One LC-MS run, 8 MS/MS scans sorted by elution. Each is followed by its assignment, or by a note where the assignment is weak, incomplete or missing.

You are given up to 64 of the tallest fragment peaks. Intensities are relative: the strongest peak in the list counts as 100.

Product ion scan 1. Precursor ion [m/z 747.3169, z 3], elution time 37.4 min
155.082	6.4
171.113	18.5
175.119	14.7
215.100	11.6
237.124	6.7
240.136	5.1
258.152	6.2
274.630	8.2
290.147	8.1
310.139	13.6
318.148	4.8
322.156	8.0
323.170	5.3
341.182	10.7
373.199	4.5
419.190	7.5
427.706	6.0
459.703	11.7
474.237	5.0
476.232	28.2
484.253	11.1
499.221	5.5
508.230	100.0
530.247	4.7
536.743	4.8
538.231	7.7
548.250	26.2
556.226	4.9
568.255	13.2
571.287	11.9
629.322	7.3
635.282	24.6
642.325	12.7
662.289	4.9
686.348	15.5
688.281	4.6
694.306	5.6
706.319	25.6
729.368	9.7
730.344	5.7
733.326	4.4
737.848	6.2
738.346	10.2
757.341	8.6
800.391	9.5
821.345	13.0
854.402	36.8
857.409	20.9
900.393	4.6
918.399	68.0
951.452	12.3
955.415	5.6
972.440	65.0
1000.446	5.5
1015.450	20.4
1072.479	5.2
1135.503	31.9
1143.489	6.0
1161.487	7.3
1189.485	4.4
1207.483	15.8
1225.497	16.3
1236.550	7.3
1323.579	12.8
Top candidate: LGM(ox)GYGSGGGSGGGGGPPDASPEM(ox)R
Estimated probability: 0.99
Runners-up: none close
Monoisotopic mass: 2238.9270 Da; Protein: RRM domain-containing protein (Esi_0005_0014, D8LNL8)
Fragment ions: y1 at 175.12; y2 at 322.16; y4 at 548.25; y4++ at 274.63; y5 at 635.28; y6 at 706.32; y7 at 821.35; y8 at 918.40; y8++ at 459.70; y9 at 1015.45; y9++ at 508.23; y10 at 1072.48; y10++ at 536.74; y15++ at 694.31; b2 at 171.11; b3 at 318.15; b5 at 538.23; b16 at 1225.50; y4-CH4SO at 484.25; y5-CH4SO at 571.29; y6-CH4SO at 642.33; y8-CH4SO at 854.40; y8-H2O at 900.39; y8-CH4SO++ at 427.71; y9-CH4SO at 951.45; y9-CH4SO++ at 476.23; y9-H2O++ at 499.22; b5-CH4SO at 474.24; b16-CH4SO at 1161.49; b16-H2O at 1207.48; int. GP at 155.08; int. PPD at 310.14

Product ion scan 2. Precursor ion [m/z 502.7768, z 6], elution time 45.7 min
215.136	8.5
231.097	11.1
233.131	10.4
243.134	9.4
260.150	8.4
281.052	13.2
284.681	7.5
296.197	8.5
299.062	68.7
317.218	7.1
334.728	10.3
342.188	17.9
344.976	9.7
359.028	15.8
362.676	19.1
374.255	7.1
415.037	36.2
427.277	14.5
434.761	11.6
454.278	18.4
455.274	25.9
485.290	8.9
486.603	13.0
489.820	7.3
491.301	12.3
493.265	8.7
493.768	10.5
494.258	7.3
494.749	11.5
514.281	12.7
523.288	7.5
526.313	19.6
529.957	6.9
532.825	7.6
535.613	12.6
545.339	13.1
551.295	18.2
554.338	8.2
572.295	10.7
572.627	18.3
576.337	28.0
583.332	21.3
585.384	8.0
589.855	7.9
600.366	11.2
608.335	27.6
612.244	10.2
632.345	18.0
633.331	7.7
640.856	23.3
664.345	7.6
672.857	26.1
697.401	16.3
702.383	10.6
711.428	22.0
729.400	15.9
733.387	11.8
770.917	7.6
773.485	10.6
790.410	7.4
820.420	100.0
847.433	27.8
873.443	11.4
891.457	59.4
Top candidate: RANIAGKPVVTATQM(ox)LESM(ox)IKNPRPTR
Estimated probability: 0.99
Runners-up: none close
Monoisotopic mass: 3010.6168 Da; Protein: Pyruvate kinase (Esi_0349_0012, D7FYR2)
Fragment ions: y7++ at 434.76; y8++ at 491.30; y10++ at 608.34; y11++ at 672.86; y12++ at 729.40; y12+++ at 486.60; y13+++ at 535.61; b3 at 342.19; b4 at 455.27; b5 at 526.31; b6 at 583.33; b7 at 711.43; b9++ at 454.28; b11++ at 554.34; b12++ at 589.86; y10-CH4SO++ at 576.34; y11-CH4SO++ at 640.86; y11-NH3++ at 664.35; y12-CH4SO++ at 697.40; a4 at 427.28; int. PVV at 296.20
Looks chimeric with: IASTWEGIK/2 at m/z 502.77, with y3 at 317.22; y5 at 632.35; y6 at 733.39; y7 at 820.42; y8 at 891.46

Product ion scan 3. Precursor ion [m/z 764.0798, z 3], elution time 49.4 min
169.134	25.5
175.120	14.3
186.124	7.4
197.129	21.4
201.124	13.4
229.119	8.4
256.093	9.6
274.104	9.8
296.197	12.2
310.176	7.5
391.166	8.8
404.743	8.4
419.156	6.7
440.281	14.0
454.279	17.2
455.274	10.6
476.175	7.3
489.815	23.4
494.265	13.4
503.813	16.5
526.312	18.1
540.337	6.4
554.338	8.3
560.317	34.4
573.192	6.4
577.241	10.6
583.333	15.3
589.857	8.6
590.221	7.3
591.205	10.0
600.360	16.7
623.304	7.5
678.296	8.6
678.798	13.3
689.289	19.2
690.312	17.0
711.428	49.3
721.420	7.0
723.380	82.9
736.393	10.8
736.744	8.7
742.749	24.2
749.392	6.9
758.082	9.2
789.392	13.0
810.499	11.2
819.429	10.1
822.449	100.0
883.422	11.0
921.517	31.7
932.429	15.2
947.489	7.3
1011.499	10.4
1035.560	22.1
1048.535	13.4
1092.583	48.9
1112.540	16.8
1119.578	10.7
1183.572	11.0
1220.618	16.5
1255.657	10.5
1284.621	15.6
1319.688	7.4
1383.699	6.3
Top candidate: RANIAGKPVVTATQM(ox)LESM(ox)IK
Estimated probability: 0.99
Runners-up: none close
Monoisotopic mass: 2289.2185 Da; Protein: Pyruvate kinase (Esi_0349_0012, D7FYR2)
Fragment ions: y4 at 494.27; y5 at 623.30; y6 at 736.39; y7 at 883.42; y9 at 1112.54; y10 at 1183.57; y11 at 1284.62; y12 at 1383.70; b4 at 455.27; b5 at 526.31; b6 at 583.33; b7 at 711.43; b8++ at 404.74; b9++ at 454.28; b10++ at 503.81; b11++ at 554.34; b12++ at 589.86; y7-CH4SO at 819.43; y8-CH4SO at 947.49; y9-CH4SO at 1048.54; y10-CH4SO at 1119.58; y11-CH4SO at 1220.62; y12-CH4SO at 1319.69; precursor-CH4SO+++ at 742.75; precursor-H2O+++ at 758.08; int. PVV at 296.20
Looks chimeric with: EGSYGNVVYGNTIR/2 at m/z 764.87, with y1 at 175.12; b3 at 274.10; y5 at 560.32; y6 at 723.38; y7 at 822.45; y8 at 921.52; y9 at 1035.56; y10 at 1092.58

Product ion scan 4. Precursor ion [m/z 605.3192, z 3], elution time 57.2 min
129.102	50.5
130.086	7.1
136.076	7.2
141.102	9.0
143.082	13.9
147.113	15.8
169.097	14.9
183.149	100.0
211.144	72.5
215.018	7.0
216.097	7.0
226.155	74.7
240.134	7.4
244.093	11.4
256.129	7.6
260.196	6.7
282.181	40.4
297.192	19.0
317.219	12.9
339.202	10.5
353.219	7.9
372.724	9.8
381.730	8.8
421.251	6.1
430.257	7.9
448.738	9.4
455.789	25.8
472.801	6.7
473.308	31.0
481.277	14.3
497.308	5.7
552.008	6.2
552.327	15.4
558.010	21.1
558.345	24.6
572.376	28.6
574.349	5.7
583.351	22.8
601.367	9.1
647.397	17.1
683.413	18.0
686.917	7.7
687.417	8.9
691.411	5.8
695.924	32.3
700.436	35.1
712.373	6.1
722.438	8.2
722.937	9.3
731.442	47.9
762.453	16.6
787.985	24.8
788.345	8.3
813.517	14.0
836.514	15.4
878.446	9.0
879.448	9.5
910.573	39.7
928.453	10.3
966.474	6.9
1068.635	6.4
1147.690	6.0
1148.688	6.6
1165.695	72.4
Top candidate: NSIRQEQEDLELALR
Estimated probability: 0.60
Runners-up: none close
Fragment ions: y5 at 601.37; y5-H2O at 583.35
Looks chimeric with: AAPLAPKPGTPLQVGVGLK/3 at m/z 605.37, with b2 at 143.08; y1 at 147.11; b3 at 240.13; y2 at 260.20; y3 at 317.22; b4 at 353.22; y5 at 473.31; y6 at 572.38; y7 at 700.44; y8 at 813.52; y9 at 910.57; y11 at 1068.64; y12 at 1165.70

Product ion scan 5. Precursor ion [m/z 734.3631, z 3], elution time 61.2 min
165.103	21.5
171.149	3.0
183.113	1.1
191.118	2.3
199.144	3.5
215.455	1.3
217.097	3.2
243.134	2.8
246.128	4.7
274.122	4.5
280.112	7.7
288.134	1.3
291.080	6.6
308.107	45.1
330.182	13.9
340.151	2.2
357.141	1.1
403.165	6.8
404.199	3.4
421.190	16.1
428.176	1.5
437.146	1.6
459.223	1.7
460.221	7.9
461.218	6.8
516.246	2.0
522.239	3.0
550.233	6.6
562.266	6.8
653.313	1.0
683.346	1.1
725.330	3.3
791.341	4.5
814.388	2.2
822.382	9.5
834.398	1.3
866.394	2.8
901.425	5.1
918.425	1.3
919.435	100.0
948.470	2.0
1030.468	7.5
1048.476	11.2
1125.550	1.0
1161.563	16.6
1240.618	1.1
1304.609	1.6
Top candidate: VVISAPSGDAPM(ox)FVMGVNHEK
Estimated probability: 0.85
Runners-up: VVISAPSGDAPMFVM(ox)GVNHEK (0.05)
Monoisotopic mass: 2200.0657 Da; Protein: glyceraldehyde-3-phosphate dehydrogenase (phosphorylating) (TPI/GAP, D7FP79)
Fragment ions, assuming the first: y6 at 683.35; y7 at 814.39; y11 at 1304.61; y16++ at 866.39; b2 at 199.14; y11-CH4SO at 1240.62; y16-CH4SO++ at 834.40; a2 at 171.15

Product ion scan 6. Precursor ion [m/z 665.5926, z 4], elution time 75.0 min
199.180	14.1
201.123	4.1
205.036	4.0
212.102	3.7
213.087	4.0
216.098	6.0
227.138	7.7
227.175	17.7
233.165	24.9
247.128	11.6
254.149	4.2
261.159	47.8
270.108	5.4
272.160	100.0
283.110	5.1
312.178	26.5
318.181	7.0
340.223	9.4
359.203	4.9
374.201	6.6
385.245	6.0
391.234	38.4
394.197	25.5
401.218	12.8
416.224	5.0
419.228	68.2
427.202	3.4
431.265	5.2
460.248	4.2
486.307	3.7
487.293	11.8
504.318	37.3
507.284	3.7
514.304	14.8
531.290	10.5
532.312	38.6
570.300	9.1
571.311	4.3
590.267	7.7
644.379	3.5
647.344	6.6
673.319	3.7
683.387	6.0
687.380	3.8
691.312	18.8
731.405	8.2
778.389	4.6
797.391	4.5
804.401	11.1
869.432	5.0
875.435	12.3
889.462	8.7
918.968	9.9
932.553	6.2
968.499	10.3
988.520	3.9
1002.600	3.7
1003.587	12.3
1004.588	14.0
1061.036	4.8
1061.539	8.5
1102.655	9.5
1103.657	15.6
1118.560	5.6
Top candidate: AVVGPDGQVVARPMMYLALTYDHR
Estimated probability: 0.99
Runners-up: none close
Monoisotopic mass: 2658.3410 Da; Protein: Dihydrolipoamide acetyltransferase component of pyruvate dehydrogenase complex (Esi_0073_0036, D7G687)
Fragment ions: y2 at 312.18; y3 at 427.20; y4 at 590.27; y5 at 691.31; y6 at 804.40; y7 at 875.44; y8 at 988.52; y14++ at 869.43; y15++ at 918.97; y16++ at 968.50; y18++ at 1061.04; y19++ at 1118.56; y20+++ at 778.39; y21+++ at 797.39; y18++ iso1 at 1061.54

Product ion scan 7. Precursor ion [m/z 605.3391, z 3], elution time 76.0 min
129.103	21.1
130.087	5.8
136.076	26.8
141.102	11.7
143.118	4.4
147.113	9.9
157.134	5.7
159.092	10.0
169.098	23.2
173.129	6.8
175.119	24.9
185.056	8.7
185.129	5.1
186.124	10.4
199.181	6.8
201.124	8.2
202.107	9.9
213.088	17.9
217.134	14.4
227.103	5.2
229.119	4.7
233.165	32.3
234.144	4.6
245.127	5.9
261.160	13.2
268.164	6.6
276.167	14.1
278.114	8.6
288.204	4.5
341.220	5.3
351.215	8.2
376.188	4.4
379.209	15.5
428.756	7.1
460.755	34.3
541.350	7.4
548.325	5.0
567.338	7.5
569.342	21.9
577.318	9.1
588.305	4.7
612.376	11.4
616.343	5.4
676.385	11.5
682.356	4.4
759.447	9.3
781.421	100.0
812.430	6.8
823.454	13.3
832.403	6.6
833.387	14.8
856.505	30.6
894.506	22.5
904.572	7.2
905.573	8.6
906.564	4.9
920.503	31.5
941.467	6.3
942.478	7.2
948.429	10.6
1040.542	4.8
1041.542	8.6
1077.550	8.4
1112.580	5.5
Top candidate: IREAVPDIPFQM(ox)LLR
Estimated probability: 0.98
Runners-up: none close
Monoisotopic mass: 1812.9920 Da; Protein: Pyruvate carboxylase (PYC, D8LCR8)
Fragment ions: y1 at 175.12; y2 at 288.20; y4 at 548.33; y5 at 676.39; y6 at 823.45; y7 at 920.50; y7++ at 460.76; b5 at 569.34; b7 at 781.42; b8 at 894.51; y6-CH4SO at 759.45; y7-CH4SO at 856.51; y7-CH4SO++ at 428.76; b5-H2O++ at 276.17; a5 at 541.35; int. AVP at 268.16

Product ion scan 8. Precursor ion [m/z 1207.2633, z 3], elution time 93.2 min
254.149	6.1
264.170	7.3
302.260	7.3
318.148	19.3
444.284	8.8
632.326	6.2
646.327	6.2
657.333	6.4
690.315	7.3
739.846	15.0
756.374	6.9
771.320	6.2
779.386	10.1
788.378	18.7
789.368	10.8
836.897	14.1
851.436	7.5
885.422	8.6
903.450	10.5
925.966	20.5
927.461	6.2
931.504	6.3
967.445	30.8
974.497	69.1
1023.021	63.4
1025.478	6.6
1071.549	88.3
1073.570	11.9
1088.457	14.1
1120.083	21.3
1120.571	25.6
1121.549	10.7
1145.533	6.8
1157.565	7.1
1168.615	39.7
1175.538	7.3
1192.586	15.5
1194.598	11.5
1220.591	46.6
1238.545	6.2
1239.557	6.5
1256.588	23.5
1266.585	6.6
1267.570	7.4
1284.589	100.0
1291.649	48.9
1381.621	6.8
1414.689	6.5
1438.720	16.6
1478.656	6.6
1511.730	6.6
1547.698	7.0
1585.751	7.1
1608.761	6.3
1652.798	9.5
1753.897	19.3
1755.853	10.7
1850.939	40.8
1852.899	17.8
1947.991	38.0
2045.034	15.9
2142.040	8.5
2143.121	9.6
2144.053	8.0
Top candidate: M(ox)GLPGM(ox)GFQHPVPPPPPPPAFFPGSASLFEQLDK
Estimated probability: 0.90
Runners-up: none close
Monoisotopic mass: 3618.7680 Da; Protein: U6 snRNA-associated Sm-like protein LSm1 (LSm1, D8LL00)
Fragment ions: y5 at 632.33; y6 at 779.39; y11 at 1194.60; y12 at 1291.65; y12++ at 646.33; y13 at 1438.72; y16 at 1753.90; y17 at 1850.94; y17++ at 925.97; y18 at 1947.99; y18++ at 974.50; y19 at 2045.03; y19++ at 1023.02; y20++ at 1071.55; y21++ at 1120.08; y22++ at 1168.62; b3 at 318.15; b10 at 1088.46; b12 at 1284.59; b13 at 1381.62; b14++ at 739.85; b15++ at 788.38; b16++ at 836.90; b17++ at 885.42; y10-NH3 at 1120.57; b3-CH4SO at 254.15; b12-CH4SO at 1220.59; b12-H2O at 1266.59; b12-NH3 at 1267.57; b14-CH4SO at 1414.69; a12 at 1256.59

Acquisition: Origin (species): Ectocarpus siliculosus. The sample was digested using trypsin. Recorded with HCD fragmentation (instrument: Q Exactive HF-X).